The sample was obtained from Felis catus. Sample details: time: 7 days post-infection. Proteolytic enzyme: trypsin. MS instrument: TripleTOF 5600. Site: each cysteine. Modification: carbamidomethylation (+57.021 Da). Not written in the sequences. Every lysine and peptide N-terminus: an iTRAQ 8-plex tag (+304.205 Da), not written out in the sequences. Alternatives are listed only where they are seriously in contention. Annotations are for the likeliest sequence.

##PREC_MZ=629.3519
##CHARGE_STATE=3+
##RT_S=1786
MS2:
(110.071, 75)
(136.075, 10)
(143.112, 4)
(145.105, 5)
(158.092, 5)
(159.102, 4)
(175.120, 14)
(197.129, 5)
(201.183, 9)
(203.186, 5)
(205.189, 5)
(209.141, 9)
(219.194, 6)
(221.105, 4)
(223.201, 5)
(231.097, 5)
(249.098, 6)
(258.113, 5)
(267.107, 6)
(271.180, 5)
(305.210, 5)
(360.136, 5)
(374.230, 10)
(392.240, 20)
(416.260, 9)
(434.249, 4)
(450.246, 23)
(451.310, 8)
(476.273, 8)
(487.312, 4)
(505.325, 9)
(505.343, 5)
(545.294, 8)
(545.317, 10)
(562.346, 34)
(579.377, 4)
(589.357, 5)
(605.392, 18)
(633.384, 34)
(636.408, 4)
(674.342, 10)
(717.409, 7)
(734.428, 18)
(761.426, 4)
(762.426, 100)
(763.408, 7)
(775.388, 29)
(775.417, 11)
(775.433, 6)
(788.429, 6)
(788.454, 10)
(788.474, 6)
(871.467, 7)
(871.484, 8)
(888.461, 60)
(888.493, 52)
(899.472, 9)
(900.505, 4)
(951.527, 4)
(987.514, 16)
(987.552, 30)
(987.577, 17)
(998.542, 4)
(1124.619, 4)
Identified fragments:
175.12 → y1+ +R
416.26 → y3+ +QL
545.29 → y4+ +E
674.34 → y5+ +E
775.39 → y6+ +T
888.49 → y7+ +L
987.55 → y8+ +V
1124.62 → y9+ +H
392.24 → b1+ +S
505.33 → b2+ +L
562.35 → b3+ +G
633.38 → b4+ +A
762.43 → b5+ +E
899.47 → b6+ +H
450.25 → b6++
998.54 → b7+ +V
158.09 → y1-NH3+
271.18 → y2-NH3+
871.47 → y7-NH3+
487.31 → b2-H2O+
605.39 → a4+
734.43 → a5+
871.48 → a6+
231.10 → int TE
249.10 → int EH-H2O
267.11 → int EH
360.14 → int TEE
110.07 → imm H
305.21 → tag ion
Putative peptide: SLGAEHVLTEEQLR
Confidence: 90%
Elemental formula: C74[13C]7H136N23[15N]O27
Monoisotopic mass: 1885.0212 Da
Precursor mass error: +6.7 ppm
Share of listed intensity explained: 66%
Bonds covered: 12 of 13
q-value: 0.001
Species: Felis catus
Neutral mass: 1885.034 Da
Order not fixed by the main ion series: Q12-L13